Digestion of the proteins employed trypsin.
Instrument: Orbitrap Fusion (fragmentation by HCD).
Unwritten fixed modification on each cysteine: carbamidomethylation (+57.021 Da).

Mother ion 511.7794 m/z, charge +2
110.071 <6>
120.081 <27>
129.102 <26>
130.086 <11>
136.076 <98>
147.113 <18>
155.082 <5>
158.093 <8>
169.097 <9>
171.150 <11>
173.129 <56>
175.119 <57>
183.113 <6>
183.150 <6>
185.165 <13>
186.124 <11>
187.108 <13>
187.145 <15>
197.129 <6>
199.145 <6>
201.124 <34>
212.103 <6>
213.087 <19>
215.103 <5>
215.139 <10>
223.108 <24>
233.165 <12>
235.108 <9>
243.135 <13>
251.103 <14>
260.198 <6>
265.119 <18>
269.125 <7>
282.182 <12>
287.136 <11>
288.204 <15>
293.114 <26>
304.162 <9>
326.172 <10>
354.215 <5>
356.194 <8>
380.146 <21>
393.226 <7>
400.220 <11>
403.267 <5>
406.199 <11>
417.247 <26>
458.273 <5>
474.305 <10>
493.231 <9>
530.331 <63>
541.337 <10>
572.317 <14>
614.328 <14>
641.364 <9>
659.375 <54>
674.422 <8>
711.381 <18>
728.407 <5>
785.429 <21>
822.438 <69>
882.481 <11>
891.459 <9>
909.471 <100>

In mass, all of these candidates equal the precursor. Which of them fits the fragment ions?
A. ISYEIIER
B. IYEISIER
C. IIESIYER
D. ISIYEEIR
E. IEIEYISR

A
Matching b and y ions: 9 for A, 5 for B, 3 for C, 6 for D and 3 for E.

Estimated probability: 0.99
Marked peaks:
immonium Y: 136.076
y1-17: 158.093
a2: 173.129
y1: 175.119
b2-18: 183.113
b2: 201.124
EI-28 internal: 215.139
SY-28 internal: 223.108
EI internal: 243.135
SY internal: 251.103
YE-28 internal: 265.119
y2-17: 287.136
YE internal: 293.114
y2: 304.162
SYE internal: 380.146
y3-17: 400.220
YEI internal: 406.199
y3: 417.247
b4: 493.231
y4: 530.331
y5-18: 641.364
y5: 659.375
y6: 822.438
y7-18: 891.459
y7: 909.471